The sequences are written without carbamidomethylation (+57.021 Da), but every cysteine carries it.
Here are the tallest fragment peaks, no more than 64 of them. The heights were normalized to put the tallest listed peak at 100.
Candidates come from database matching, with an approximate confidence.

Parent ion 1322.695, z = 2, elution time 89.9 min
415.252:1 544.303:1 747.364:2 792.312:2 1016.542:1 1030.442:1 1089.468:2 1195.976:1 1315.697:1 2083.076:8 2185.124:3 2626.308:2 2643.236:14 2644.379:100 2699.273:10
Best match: IFSLTPNLEPLSQSGITVEIM(ox)NPK (0.60)
Neutral mass: 2643.375 Da
Peaks accounted for:
y(6) 747.364
y(19) 2083.076
b(5)-H2O 544.303
precursor 2644.379

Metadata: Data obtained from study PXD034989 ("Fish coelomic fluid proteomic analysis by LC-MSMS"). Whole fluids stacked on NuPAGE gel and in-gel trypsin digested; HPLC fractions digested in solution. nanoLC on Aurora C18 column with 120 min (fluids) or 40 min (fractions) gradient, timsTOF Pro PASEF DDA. The peptides result from digestion with trypsin. Instrument = timsTOF Pro.